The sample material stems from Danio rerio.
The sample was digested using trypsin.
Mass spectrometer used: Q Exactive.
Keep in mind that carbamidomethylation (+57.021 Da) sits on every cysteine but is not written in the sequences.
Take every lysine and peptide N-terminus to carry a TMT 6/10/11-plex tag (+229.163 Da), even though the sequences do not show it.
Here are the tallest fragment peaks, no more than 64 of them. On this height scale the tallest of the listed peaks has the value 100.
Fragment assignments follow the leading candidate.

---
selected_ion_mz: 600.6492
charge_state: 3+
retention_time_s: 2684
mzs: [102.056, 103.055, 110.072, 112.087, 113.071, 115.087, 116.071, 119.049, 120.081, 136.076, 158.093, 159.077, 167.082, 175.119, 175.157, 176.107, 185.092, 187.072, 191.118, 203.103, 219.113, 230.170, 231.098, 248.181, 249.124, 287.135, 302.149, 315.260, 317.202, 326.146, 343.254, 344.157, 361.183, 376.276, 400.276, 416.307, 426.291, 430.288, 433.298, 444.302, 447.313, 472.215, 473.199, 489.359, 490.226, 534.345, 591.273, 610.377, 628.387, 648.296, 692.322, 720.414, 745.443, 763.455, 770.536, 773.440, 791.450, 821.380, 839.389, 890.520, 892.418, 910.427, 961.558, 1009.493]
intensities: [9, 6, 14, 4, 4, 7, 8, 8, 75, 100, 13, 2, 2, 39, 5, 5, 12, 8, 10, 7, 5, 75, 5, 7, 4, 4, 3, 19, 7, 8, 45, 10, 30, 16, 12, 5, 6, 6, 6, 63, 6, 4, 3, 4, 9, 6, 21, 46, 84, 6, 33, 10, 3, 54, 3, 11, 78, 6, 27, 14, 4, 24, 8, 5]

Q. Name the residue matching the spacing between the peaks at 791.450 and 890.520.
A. The gap equals 99.070 and corresponds to valine (V), which has a residue mass of 99.068.

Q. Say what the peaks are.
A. E immonium 102.06; R-NH3 immonium 112.09; F immonium 120.08; Y immonium 136.08; y1-NH3 158.09; int EG-CO 159.08; int PS-H2O 167.08; y1 175.12; int PS 185.09; int EG 187.07; int AF-CO 191.12; int TT 203.10; int AF 219.11; tag ion 230.17; int TE 231.10; int FT 249.12; y2-NH3 287.14; a1 315.26; b1 343.25; y3-NH3 344.16; y3 361.18; a2 416.31; b2-H2O 426.29; b2 444.30; y4-H2O 472.22; y4-NH3 473.20; y4 490.23; y5 591.27; b4-H2O 610.38; b4 628.39; y6 692.32; a5 763.46; b5-H2O 773.44; b5 791.45; y7-H2O 821.38; y7 839.39; b6 890.52; y8-H2O 892.42; y8 910.43; b7 961.56; y9 1009.49

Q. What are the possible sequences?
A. ITPSYVAFTTEGER (near certain, 99%)

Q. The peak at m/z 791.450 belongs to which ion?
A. At m/z 791.450 the ion is b5, which denotes the first 5 residues (ITPSY), charge 1+.